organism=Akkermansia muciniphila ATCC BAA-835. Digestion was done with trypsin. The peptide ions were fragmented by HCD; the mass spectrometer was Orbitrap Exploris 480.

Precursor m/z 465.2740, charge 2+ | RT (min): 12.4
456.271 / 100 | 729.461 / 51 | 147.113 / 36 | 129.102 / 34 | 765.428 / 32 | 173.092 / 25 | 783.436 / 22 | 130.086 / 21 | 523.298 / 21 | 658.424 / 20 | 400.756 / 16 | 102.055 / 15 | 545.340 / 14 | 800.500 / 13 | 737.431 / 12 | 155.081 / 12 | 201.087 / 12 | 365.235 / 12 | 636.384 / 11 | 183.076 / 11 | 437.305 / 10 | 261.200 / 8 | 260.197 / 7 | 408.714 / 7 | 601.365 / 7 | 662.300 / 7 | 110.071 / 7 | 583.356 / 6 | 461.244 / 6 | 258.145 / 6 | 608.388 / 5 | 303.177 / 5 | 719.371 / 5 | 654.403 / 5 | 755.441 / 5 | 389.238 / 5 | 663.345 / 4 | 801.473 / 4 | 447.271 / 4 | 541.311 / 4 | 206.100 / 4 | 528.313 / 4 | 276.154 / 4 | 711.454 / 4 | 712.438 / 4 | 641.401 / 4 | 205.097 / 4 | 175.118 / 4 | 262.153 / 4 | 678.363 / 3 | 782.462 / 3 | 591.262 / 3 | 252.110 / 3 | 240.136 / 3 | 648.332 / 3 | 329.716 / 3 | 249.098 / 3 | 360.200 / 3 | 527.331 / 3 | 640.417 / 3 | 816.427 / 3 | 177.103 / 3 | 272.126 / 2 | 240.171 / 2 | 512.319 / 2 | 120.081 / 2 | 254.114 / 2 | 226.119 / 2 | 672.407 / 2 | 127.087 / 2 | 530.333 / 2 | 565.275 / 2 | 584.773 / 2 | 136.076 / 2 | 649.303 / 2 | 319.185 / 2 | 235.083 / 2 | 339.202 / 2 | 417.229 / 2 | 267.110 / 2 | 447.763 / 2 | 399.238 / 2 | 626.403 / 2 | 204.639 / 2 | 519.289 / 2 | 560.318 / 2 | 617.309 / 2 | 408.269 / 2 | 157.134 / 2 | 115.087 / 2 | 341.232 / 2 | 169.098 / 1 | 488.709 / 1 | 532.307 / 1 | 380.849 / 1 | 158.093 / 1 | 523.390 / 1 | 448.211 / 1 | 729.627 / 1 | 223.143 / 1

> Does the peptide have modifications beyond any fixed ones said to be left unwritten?
No, none.

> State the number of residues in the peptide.
Number of residues: 8.

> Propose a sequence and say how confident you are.
1. EAALRLEK (99%)

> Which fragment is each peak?
a1	102.055
y1-H2O	129.102
y1-NH3	130.086
y1	147.113
a2	173.092
b2-H2O	183.076
b2	201.087
b3-H2O	254.114
y2-H2O	258.145
b5-H2O²⁺	262.153
b3	272.126
y2	276.154
b6-NH3²⁺	319.185
y5²⁺	329.716
ALR internal	341.232
y6²⁺	365.235
y3	389.238
RLE internal	399.238
y7²⁺	400.756
prec-H2O²⁺	456.271
LRLE internal	512.319
b5-H2O	523.298
y4-H2O	527.331
y4-NH3	528.313
b5	541.311
y4	545.340
b6-H2O	636.384
y5-H2O	640.417
y5-NH3	641.401
y5	658.424
y6-H2O	711.454
y6-NH3	712.438
y6	729.461
a7	755.441
b7-H2O	765.428
b7	783.436
y7	800.500